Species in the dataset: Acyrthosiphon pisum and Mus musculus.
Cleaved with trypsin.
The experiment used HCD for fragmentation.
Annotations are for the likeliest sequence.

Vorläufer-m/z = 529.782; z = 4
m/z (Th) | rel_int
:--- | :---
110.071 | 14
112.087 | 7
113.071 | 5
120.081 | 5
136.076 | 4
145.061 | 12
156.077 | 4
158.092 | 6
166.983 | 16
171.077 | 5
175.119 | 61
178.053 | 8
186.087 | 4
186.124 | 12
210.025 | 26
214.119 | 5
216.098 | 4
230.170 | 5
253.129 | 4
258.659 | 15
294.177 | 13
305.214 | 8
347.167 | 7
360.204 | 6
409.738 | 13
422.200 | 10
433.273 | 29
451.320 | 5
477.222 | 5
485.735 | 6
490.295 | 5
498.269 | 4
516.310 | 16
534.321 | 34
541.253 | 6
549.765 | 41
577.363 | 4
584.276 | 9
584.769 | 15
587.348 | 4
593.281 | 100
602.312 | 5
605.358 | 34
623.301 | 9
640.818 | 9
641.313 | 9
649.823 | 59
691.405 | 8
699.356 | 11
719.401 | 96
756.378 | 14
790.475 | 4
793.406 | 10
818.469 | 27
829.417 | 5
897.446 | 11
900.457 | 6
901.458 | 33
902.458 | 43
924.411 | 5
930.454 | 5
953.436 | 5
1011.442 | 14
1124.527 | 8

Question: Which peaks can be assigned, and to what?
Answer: y1 at 175.119 | y3 at 347.167 | y8(2+) at 485.735 | y10(2+) at 549.765 | y11(2+) at 593.281 | y12(2+) at 649.823 | y13(2+) at 699.356 | y14(2+) at 756.378 | b1 at 433.273 | b2 at 534.321 | b3 at 605.358 | b4 at 719.401 | b5 at 818.469 | y1-NH3 at 158.092 | y5-NH3 at 623.301 | y7-NH3 at 793.406 | y8-NH3 at 953.436 | y8-NH3(2+) at 477.222 | y10-NH3(2+) at 541.253 | y11-H2O(2+) at 584.276 | y11-NH3(2+) at 584.769 | y12-H2O(2+) at 640.818 | y12-NH3(2+) at 641.313 | b2-H2O at 516.310 | b3-H2O at 587.348 | a3 at 577.363 | a4 at 691.405 | a5 at 790.475 | internal SG at 145.061 | internal AN at 186.087 | internal NV-CO at 186.124 | internal NV at 214.119 | internal SGA at 216.098 | imm H at 110.071 | imm R-NH3 at 112.087 | tag ion at 305.214

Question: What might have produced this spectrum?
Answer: [TMTpro]-QTANVLSGAC[Carbamidomethyl]GLHRGDR
ID confidence: 99%
Other possibilities: none close

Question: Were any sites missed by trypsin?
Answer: No cut occurred after R14, so the count is 1.

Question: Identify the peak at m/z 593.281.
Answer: The signal at m/z 593.281 corresponds to y11(2+), namely the last 11 residues (SGACGLHRGDR), charge 2+.

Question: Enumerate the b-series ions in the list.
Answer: b1, b2, b3, b4 and b5.